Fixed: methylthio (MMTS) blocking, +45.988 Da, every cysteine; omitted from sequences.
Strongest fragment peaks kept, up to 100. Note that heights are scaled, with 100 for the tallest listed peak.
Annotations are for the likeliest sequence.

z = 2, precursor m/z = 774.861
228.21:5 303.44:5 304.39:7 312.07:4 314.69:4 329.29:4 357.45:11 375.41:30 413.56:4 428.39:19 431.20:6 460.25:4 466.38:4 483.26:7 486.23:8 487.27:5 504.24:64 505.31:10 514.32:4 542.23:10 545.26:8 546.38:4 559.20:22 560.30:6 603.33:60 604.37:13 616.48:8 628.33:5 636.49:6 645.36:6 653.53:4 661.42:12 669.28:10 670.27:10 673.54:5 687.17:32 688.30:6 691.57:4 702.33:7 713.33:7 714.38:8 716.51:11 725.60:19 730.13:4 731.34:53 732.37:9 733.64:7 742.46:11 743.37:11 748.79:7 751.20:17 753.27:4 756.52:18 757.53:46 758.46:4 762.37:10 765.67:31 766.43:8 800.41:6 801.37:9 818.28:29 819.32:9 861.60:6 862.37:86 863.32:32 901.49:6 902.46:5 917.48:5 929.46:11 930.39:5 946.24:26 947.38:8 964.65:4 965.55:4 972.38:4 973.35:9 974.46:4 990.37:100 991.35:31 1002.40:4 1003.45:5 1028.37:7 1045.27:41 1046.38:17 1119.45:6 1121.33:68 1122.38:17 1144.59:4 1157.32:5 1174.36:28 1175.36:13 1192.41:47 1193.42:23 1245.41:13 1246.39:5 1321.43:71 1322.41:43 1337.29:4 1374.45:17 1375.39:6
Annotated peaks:
375.41,y_3
504.24,y_4
603.33,y_5
731.34,y_6
862.37,y_7
990.37,y_8
1121.33,y_9
1192.41,y_10
1321.43,y_11
661.42,y_11 2+
725.60,y_12 2+
228.21,b_2
559.20,b_5
687.17,b_6
818.28,b_7
946.24,b_8
1045.27,b_9
1174.36,b_10
1245.41,b_11
1374.45,b_12
486.23,y_4-H2O
713.33,y_6-H2O
972.38,y_8-H2O
973.35,y_8-NH3
542.23,b_5-NH3
669.28,b_6-H2O
670.27,b_6-NH3
800.41,b_7-H2O
801.37,b_7-NH3
929.46,b_8-NH3
1028.37,b_9-NH3
1157.32,b_10-NH3
765.67,precursor-H2O 2+
505.31,y_4 isotope
560.30,b_5 isotope
604.37,y_5 isotope
688.30,b_6 isotope
732.37,y_6 isotope
819.32,b_7 isotope
863.32,y_7 isotope
930.39,b_8-NH3 isotope
947.38,b_8 isotope
974.46,y_8-NH3 isotope
991.35,y_8 isotope
1046.38,b_9 isotope
1122.38,y_9 isotope
1175.36,b_10 isotope
1193.42,y_10 isotope
1246.39,b_11 isotope
1322.41,y_11 isotope
1375.39,b_12 isotope
Peptide: VQEAMQMQVEAER [99%]
Explained intensity: 77%; Cleavages seen: 12 of 12; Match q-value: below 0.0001; Protein: Band 7 domain-containing protein (BEMITA_LOCUS877, A0A9P0EXP3); Residues: 195-207; Taxon: Bemisia tabaci; Precursor neutral mass: 1547.707 Da

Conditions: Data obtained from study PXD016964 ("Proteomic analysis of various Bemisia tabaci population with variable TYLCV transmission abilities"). The sample was sourced from Bemisia tabaci. Sample details: material: whole adult insects; medium: cotton seedlings. Digestion protease: trypsin. Measured on LTQ Orbitrap Velos. Low-resolution MS/MS; allow 0.5 m/z on fragment masses.